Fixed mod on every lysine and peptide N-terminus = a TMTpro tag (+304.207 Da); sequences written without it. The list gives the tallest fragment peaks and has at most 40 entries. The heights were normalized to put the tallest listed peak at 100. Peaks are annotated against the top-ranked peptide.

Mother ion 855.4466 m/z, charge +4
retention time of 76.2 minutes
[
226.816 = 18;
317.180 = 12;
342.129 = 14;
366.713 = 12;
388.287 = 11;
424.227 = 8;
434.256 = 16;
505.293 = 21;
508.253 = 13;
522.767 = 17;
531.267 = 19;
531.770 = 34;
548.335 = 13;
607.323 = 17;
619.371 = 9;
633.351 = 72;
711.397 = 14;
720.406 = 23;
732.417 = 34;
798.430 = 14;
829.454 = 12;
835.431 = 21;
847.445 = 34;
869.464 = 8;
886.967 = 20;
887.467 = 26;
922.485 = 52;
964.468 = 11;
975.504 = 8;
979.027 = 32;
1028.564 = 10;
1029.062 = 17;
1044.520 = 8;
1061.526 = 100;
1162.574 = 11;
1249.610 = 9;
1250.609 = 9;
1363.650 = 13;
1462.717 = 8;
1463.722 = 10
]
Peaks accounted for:
508.25	y(4)
607.32	y(5)
720.41	y(6)
835.43	y(7)
964.47	y(8)
1061.53	y(9)
531.27	y(9)++
1162.57	y(10)
1249.61	y(11)
1363.65	y(12)
1462.72	y(13)
434.26	b(1)
505.29	b(2)
633.35	b(3)
732.42	b(4)
847.45	b(5)
975.50	b(6)
829.45	b(9)++
886.97	b(10)++
922.49	b(11)++
979.03	b(12)++
1028.56	b(13)++
1044.52	b(7)-H2O
342.13	int PED
548.34	int KD
619.37	int KDA
711.40	int YKD
798.43	int SYKD
887.47	b(10)++ isotope
1029.06	b(13)++ isotope
1250.61	y(11) isotope
1463.72	y(13) isotope
Matches:
1. EAQVDQSYKDAIVNSTPEDIVMTTR (99%)
Modified residues: only the fixed ones; Elemental formula: C134[13C]14H242N34[15N]4O51S; Error: -0.3 ppm; Backbone bonds with an ion: 19 of 24; Taxon: Bdellovibrio bacteriovorus; Neutral mass: 3417.757 Da; Residues whose order the peaks leave open: S7-K9, M22-R25

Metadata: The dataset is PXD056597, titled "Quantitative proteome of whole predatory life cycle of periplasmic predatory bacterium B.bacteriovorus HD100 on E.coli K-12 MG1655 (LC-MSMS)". The sample was sourced from Bdellovibrio bacteriovorus HD100. The sample: strain: HD100 and K-12 MG1655; material: cell pellet; genotype: wild type; medium: Ca/HEPES buffer. Protease: trypsin. The instrument was Orbitrap Fusion Lumos.